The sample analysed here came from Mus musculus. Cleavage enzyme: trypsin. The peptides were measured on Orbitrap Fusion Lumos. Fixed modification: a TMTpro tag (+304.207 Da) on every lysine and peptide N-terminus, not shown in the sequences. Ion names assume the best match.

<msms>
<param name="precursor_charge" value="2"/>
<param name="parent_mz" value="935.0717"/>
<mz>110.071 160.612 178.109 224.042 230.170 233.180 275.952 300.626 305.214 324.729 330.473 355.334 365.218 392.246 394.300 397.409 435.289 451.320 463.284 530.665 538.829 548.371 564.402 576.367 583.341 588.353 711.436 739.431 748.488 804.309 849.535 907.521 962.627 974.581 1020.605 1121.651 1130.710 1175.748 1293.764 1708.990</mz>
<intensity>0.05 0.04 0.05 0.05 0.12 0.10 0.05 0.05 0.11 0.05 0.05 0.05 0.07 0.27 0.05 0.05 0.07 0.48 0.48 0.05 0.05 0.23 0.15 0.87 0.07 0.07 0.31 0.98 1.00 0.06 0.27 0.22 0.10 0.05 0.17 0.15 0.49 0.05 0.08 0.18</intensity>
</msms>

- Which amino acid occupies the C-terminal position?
  Lysine, written K.

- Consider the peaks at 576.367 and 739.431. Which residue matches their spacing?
  The peaks are 163.064 apart, matching tyrosine (Y) with residue mass 163.063.

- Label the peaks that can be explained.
  451.32 is y1; 564.40 is y2; 748.49 is y4; 849.54 is y5; 962.63 is y6; 1130.71 is y8; 1293.76 is y9; 392.25 is b1; 463.28 is b2; 576.37 is b3; 739.43 is b4; 907.52 is b6; 1020.61 is b7; 1121.65 is b8; 435.29 is a2; 548.37 is a3; 711.44 is a4; 305.21 is tag ion

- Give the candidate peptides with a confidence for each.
  SALYPALTPSIK, high, 99%

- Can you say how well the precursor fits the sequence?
  Compared with the calculated m/z (935.0707), the error amounts to +1.1 ppm.

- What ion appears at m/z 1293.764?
  It is y9 at m/z 1293.764: the last 9 residues (YPALTPSIK), charge 1+.

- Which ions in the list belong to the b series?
  b1, b2, b3, b4, b6, b7 and b8.